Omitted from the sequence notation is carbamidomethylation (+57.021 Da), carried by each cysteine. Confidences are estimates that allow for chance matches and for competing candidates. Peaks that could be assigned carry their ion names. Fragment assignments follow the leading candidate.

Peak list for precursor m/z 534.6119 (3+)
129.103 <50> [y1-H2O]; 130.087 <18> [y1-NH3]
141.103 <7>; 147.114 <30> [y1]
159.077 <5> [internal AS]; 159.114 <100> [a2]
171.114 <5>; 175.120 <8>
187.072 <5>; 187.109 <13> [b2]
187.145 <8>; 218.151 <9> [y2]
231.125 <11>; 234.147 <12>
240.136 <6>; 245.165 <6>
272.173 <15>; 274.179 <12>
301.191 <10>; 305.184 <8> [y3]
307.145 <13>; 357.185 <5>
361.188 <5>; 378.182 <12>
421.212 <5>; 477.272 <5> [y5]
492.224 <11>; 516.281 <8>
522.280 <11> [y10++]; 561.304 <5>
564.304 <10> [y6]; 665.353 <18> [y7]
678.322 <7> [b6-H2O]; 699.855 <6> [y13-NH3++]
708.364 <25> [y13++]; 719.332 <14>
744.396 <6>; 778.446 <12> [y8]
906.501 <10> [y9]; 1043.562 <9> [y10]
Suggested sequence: SVDEKHQLTSTASAK
Match probability: 99%
Next best: n/a
Formula: C66H112N20O26; Precursor mass error: +5.1 ppm; Intensity explained: 65%; Bonds covered: 10 of 14; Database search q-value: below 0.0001; Observed mass: 1600.814 Da; Order taken from the database: S1-V2, D3-K5, T11-A12

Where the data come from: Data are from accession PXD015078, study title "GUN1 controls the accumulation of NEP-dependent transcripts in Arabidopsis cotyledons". Sample organism: Arabidopsis thaliana. Digestion protease: trypsin. Acquisition was done on Q Exactive.